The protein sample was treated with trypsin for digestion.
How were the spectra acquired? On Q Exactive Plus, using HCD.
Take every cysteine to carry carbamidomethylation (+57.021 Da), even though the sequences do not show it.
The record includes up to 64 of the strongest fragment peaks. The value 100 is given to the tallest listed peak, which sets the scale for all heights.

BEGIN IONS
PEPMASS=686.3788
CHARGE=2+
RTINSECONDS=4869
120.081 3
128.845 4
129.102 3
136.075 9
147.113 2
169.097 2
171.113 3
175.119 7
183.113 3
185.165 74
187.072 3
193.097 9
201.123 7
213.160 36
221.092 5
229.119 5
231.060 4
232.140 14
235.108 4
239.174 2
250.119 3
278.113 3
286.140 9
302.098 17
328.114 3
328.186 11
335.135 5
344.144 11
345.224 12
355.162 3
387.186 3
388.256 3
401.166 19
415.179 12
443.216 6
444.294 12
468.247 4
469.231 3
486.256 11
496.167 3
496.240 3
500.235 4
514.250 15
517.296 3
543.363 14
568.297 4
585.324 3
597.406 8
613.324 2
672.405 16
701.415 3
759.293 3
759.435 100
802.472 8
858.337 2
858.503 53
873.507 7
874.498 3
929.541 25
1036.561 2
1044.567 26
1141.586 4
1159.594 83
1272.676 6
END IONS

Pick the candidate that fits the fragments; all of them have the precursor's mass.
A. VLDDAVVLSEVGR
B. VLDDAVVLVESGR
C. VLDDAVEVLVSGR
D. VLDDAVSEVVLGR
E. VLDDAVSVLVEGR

D
Matches among the b and y ions: 13 for A, 13 for B, 13 for C, 17 for D and 14 for E.

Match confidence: 99%
Labelled peaks:
ion	m/z
int(AV)	171.11
y1	175.12
a2	185.17
int(DA)	187.07
int(LD-CO)	201.12
b2	213.16
int(LD)	229.12
int(DD)	231.06
y2	232.14
int(DAV)	286.14
int(DDA)	302.10
b3	328.19
int(LDD)	344.14
y3	345.22
int(AVSE)	387.19
int(DDAV)	401.17
int(LDDA)	415.18
b4	443.22
y4	444.29
a5	486.26
b5-H2O	496.24
b5	514.25
y5	543.36
a6	585.32
b6	613.32
y6	672.41
y7	759.44
y8	858.50
y9	929.54
y10	1044.57
y11-H2O	1141.59
y11	1159.59
y12	1272.68